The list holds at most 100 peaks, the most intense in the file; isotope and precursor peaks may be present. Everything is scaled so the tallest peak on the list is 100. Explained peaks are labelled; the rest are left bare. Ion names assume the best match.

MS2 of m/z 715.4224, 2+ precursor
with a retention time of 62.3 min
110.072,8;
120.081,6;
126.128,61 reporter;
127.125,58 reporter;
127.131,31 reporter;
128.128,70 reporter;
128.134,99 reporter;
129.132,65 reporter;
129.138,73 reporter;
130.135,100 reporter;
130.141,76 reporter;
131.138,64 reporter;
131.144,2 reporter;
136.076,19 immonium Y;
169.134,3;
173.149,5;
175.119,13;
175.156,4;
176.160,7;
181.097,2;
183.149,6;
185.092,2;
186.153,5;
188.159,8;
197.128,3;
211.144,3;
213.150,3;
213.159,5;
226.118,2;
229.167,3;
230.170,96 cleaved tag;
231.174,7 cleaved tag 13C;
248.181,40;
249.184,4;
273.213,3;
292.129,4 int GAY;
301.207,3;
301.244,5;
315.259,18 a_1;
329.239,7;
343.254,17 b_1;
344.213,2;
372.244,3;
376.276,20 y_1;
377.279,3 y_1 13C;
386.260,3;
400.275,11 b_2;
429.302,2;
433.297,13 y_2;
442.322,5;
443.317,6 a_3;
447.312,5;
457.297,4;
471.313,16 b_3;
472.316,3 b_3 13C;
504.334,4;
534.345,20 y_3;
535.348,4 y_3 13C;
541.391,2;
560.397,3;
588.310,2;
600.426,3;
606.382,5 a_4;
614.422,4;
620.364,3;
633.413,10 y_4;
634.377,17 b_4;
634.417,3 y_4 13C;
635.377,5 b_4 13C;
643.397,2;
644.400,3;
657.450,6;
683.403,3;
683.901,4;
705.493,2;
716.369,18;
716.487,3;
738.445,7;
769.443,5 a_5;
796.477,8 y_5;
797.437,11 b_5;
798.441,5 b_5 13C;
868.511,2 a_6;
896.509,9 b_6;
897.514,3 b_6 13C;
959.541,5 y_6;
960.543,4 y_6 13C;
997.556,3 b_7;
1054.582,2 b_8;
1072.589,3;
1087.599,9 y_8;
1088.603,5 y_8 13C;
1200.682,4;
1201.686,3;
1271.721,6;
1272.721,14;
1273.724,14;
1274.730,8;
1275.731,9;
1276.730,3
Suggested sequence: (+229.16)-LGAYYVTGK(+229.16) (prob. 0.99)
Elemental formula: C62[13C]8H110N12[15N]2O17 | Monoisotopic mass: 1428.8382 Da | Precursor error: -5.6 ppm | Matched intensity: 78% | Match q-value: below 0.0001 | Species: Equus caballus

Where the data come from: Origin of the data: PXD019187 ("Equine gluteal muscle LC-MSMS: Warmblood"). The sample derives from Equus caballus. The sample: strain: Warmblood; material: gluteus medius muscle; mixed groups: myofibrillar myopathy and control horses in one TMT10 set; extract: RIPA buffer protein extract, tryptic peptides. The protease here was trypsin. MS used: Q Exactive HF.